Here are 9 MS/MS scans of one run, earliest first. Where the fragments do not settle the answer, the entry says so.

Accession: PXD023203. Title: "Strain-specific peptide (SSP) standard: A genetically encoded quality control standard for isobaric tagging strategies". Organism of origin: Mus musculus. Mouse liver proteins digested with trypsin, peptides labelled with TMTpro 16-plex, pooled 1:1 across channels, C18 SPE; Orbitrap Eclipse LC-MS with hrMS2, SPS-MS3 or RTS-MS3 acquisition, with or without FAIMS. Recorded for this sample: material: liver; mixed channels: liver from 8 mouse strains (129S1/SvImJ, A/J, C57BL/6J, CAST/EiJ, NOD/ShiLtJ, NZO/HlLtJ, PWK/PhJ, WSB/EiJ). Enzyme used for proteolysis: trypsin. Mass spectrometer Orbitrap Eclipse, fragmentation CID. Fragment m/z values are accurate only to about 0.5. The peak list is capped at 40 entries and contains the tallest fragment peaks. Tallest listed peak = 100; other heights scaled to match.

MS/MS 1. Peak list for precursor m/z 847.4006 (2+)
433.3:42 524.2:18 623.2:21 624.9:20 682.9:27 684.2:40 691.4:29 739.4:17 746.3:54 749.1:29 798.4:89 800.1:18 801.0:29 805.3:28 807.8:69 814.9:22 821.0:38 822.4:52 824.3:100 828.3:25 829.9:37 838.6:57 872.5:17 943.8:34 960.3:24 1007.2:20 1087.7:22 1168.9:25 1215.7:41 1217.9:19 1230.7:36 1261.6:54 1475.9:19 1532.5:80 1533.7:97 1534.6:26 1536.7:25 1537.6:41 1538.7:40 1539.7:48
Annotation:
parent-H2O 2+: 838.6
y13: 1261.6
b6: 822.4
b1: 433.3
b6-NH3: 805.3
y11: 1087.7
y8: 872.5
y7-H2O: 739.4
ID: (tmtpro)-QSSGASS(fo)SSFSSSR
Assignment confidence: 0.15
Next best: (tmtpro)-QSSGASSS(fo)SFSSSR (0.05); (tmtpro)-QSSGASSSSFSS(fo)SR (0.05); (tmtpro)-QSSGASSSSFS(fo)SSR (0.05); none of these (0.70)

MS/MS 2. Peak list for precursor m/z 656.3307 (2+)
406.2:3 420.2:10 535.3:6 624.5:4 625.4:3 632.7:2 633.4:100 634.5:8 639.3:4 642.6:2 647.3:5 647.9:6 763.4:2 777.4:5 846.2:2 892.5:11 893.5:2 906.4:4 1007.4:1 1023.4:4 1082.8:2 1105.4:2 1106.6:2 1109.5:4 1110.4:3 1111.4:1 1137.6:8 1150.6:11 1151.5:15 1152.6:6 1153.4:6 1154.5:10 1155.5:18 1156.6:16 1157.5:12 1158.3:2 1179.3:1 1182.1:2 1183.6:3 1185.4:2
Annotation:
b5: 892.5
y3: 420.2
b7: 1137.6
b2: 535.3
y6: 777.4
b6: 1023.4
a7: 1109.5
y7: 906.4
b1: 406.2
b5 isotope: 893.5
b4: 763.4
ID: (tmtpro)-TEIS(fo)EMNR
Assignment confidence: 0.90
Modifications: a TMTpro tag on the N-terminus and formylation on S4; Chemical formula: C47[13C]7H91N13[15N]2O20S; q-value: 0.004; Residues whose order the peaks leave open: I3-S4

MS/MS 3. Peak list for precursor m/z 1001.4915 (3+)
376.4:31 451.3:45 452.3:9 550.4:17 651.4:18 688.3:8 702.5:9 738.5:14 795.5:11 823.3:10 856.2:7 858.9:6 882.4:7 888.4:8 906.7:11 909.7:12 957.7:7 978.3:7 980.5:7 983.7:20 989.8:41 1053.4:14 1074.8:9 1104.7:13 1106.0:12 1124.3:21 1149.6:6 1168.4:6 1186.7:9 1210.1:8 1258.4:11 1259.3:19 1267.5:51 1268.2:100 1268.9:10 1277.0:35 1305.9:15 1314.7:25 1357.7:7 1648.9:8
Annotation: no ion series assigned
ID: none found

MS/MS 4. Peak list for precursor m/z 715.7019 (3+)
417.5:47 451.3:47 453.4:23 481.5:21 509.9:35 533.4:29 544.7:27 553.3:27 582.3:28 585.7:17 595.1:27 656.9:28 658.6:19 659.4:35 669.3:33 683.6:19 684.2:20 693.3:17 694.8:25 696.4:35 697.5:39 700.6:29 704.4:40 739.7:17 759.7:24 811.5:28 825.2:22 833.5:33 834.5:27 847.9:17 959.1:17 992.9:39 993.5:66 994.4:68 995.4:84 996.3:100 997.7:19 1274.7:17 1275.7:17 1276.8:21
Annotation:
y1: 451.3
b4 2+: 417.5
y3: 697.5
b3: 696.4
b7 2+: 509.9
b4: 833.5
b2: 533.4
y10 2+: 656.9
y2: 582.3
y4: 811.5
b9-H2O 2+: 595.1
b8 2+: 553.3
b6 2+: 481.5
b13 2+: 847.9
ID: (tmtpro)-VEYHAGGSTQNS(fo)MK(tmtpro)
Assignment confidence: 0.85
Next best: none of these (0.15)
Modifications: a TMTpro tag on the N-terminus, formylation on S12 and a TMTpro tag on K14; Chemical formula: C79[13C]14H147N21[15N]4O30S; Residues whose order the peaks leave open: V1-E2, A5-G6, T9-Q10

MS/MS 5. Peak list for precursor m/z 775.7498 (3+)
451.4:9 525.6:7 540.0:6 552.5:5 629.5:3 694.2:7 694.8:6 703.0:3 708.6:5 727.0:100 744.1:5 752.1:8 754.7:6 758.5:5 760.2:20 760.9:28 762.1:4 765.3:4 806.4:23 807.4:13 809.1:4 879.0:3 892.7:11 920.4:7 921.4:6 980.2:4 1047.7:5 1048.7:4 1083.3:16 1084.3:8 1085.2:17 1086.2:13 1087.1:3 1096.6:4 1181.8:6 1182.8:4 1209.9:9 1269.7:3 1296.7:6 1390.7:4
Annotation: no ion series assigned
ID: no peptide assigned

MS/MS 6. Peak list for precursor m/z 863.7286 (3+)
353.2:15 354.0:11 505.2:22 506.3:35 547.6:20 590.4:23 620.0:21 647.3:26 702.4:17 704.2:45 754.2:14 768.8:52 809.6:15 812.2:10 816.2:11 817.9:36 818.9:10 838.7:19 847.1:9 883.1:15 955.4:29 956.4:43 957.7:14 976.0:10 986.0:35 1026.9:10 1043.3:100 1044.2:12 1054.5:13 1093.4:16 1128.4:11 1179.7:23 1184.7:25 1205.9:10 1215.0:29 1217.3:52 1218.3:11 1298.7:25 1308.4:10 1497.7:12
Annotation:
b15 2+: 1043.3
b10 2+: 768.8
b9 2+: 704.2
b11 2+: 817.9
y9: 955.4
b2: 590.4
b7: 1179.7
y5: 505.2
b3 2+: 353.2
y10: 1054.5
y14: 1497.7
b17 2+: 1128.4
ID: (tmtpro)-REDEEESLNEVGYDDIGGCR
Assignment confidence: 0.99
Modifications: a TMTpro tag on the N-terminus; Chemical formula: C99[13C]7H166N28[15N]2O43S; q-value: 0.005; Residues whose order the peaks leave open: R1-E2, L8-N9, G12-D15, I16-G17, G18-R20

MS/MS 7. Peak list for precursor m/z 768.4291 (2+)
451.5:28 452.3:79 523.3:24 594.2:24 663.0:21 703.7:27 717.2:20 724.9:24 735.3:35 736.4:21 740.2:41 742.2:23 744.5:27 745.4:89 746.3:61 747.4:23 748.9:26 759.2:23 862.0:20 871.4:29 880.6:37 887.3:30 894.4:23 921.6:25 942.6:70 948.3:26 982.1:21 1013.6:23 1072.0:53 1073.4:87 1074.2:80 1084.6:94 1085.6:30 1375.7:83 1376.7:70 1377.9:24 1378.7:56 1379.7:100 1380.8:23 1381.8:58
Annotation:
y12: 1084.6
b1: 452.3
y10: 942.6
y12 isotope: 1085.6
y9: 871.4
b2: 523.3
b3: 594.2
y11: 1013.6
b7: 894.4
ID: (tmtpro)-FAAATGAT(fo)PIAGR
Assignment confidence: 0.30
Next best: (tmtpro)-FAAAT(fo)GATPIAGR (0.05); none of these (0.65)

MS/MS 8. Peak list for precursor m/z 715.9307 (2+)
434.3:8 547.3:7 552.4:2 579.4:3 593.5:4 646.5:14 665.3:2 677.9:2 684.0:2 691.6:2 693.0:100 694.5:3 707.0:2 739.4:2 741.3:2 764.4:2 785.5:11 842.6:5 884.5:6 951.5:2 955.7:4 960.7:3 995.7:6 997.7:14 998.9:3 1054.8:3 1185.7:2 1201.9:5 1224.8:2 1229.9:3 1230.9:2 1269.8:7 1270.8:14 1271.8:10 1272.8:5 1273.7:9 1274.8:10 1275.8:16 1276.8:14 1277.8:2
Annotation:
b3: 646.5
y9: 997.7
y7: 785.5
b1: 434.3
b2: 547.3
y8: 884.5
b5: 842.6
b6: 955.7
b7: 1054.8
y9 isotope: 998.9
parent-H2O 2+: 707.0
ID: (tmtpro)-EIVPVLVS(fo)SR
Assignment confidence: 0.45
Next best: (tmtpro)-EIVPVLVSS(fo)R (0.45)

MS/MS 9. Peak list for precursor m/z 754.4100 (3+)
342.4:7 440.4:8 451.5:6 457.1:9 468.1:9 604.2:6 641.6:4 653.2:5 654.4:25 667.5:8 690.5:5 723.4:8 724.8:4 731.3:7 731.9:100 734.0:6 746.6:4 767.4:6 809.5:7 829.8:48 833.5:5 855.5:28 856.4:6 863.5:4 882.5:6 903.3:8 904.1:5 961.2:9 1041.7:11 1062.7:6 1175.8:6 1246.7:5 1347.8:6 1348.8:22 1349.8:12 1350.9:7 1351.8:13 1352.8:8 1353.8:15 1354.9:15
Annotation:
y12 2+: 829.8
b4: 457.1
y9 2+: 667.5
y13 2+: 903.3
b5: 604.2
y1: 451.5
ID: LDLDFPNLPYLIDGSHK(tmtpro)
Assignment confidence: 0.45
Next best: none of these (0.55)